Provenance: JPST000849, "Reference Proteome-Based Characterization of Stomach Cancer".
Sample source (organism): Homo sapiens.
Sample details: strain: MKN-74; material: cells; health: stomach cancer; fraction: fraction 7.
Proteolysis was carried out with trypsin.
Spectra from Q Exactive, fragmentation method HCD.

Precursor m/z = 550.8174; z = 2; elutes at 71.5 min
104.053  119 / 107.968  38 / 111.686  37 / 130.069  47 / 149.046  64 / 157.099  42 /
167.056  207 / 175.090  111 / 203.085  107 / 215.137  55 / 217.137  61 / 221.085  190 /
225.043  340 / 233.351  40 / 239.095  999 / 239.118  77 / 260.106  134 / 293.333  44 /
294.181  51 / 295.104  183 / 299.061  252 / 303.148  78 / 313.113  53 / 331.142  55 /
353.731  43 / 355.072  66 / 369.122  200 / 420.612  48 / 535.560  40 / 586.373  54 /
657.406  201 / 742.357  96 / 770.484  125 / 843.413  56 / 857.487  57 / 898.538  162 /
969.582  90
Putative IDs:
1) MAGAIAQGLIR: 99%
Modifications: none
Chemical formula: C47H85N15O13S
Share of listed intensity explained: 27%
Cleavages seen: 6 of 10
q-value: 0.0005
Protein match: Pyrroline-5-carboxylate reductase 3 (PYCR3, Q53H96)
Position in protein: 19-29
Protein's organism: Homo sapiens
Neutral mass: 1099.620 Da
Annotated peaks:
104.053  119 imm M / 107.968  38 unknown / 111.686  37 unknown / 130.069  47 unknown / 149.046  64 unknown / 157.099  42 unknown /
167.056  207 unknown / 175.090  111 a2 / 203.085  107 b2 / 215.137  55 unknown / 217.137  61 unknown / 221.085  190 unknown /
225.043  340 unknown / 233.351  40 unknown / 239.095  999 unknown / 239.118  77 unknown / 260.106  134 b3 / 293.333  44 unknown /
294.181  51 unknown / 295.104  183 unknown / 299.061  252 unknown / 303.148  78 a4 / 313.113  53 unknown / 331.142  55 b4 /
353.731  43 unknown / 355.072  66 unknown / 369.122  200 unknown / 420.612  48 unknown / 535.560  40 unknown / 586.373  54 y5 /
657.406  201 y6 / 742.357  96 unknown / 770.484  125 y7 / 843.413  56 unknown / 857.487  57 unknown / 898.538  162 y9 /
969.582  90 y10